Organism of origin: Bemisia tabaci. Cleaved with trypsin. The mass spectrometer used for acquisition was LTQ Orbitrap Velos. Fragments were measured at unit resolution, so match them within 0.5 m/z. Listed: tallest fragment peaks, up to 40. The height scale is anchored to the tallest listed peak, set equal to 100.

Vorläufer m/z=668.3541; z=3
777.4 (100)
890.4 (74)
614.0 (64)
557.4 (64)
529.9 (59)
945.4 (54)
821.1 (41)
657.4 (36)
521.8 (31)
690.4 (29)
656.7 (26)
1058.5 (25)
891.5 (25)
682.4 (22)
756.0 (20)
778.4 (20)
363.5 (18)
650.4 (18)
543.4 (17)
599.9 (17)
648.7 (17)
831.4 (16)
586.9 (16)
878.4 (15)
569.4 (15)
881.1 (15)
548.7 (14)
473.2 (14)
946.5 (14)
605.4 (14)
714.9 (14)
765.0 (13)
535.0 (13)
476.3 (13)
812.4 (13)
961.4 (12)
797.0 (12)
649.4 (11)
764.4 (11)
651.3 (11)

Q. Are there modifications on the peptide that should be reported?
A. Yes. To be listed: methylthio (MMTS) blocking on C6.

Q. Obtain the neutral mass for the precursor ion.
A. With 1.00728 as the proton mass, (m/z − 1.00728) × 3 = 2002.040 Da.

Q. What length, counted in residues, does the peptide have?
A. A total of 17 residues.

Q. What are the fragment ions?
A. 777.4 = y7, 890.4 = y8, 614.0 = b10^2, 557.4 = b9^2, 529.9 = y10^2, 945.4 = b7, 821.1 = b14^2, 657.4 = b11^2, 521.8 = b8^2, 690.4 = y6, 1058.5 = y10, 891.5 = y8 M+1, 682.4 = b5, 778.4 = y7 M+1, 831.4 = b6, 586.9 = y11^2, 569.4 = b4, 473.2 = b7^2, 946.5 = b7 M+1, 714.9 = b12^2, 476.3 = y4, 961.4 = y9, 764.4 = b13^2

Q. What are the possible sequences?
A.
  RWLLLC[Methylthio]NPALSDVITDK [99%]

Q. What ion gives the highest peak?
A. m/z 777.4, ion y7, the last 7 residues (SDVITDK), charge 1+.

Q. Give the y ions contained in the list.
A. y4, y6, y7, y8, y9, y10 and y11.